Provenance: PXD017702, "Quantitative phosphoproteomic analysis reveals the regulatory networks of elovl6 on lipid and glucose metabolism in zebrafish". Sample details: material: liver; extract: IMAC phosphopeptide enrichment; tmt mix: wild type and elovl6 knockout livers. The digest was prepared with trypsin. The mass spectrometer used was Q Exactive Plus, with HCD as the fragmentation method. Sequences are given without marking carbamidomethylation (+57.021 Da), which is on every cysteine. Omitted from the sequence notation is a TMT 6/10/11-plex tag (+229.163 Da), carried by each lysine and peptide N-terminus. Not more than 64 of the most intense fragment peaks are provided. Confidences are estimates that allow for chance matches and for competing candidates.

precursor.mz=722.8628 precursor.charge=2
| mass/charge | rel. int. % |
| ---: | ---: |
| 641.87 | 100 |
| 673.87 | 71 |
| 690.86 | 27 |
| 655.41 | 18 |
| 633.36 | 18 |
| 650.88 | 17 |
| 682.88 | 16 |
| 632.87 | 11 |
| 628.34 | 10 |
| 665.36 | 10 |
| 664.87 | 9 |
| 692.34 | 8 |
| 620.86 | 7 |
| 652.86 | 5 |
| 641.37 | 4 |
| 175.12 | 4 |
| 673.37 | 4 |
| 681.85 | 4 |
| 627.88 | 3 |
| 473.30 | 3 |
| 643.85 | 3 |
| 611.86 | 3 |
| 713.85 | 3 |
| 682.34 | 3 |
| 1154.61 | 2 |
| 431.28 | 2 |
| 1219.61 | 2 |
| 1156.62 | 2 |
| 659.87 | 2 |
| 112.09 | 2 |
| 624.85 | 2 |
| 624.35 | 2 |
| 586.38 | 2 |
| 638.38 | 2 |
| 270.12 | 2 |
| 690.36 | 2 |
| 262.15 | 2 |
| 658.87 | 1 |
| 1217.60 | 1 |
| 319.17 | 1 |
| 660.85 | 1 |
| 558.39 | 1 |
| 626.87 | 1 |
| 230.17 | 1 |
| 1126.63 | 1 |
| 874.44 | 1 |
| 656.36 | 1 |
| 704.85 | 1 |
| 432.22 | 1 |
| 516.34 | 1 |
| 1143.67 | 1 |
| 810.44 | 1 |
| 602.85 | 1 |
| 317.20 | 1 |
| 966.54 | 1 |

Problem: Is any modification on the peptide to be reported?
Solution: Yes, this peptide has phosphorylation on S4 and oxidation on M8.

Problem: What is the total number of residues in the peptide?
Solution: Residue count: 10.

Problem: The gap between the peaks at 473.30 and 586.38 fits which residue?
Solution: Measured gap 113.08 versus residue mass 113.08: a match to leucine or isoleucine (L/I).

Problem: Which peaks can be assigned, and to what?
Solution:
mz,ion
175.12,y1
262.15,y2
692.34,y6
317.20,b1
473.30,b2
586.38,b3
432.22,y4-CH4SO
628.34,y6-CH4SO
874.44,y8-H3PO4
655.41,b4-H3PO4
558.39,a3
673.87,parent-H3PO4++
690.86,parent-CH4SO++
713.85,parent-H2O++
112.09,imm R-NH3
230.17,tag ion

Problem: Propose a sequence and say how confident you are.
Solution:
- SRLS(+79.97)PVSM(+15.99)SR - 99%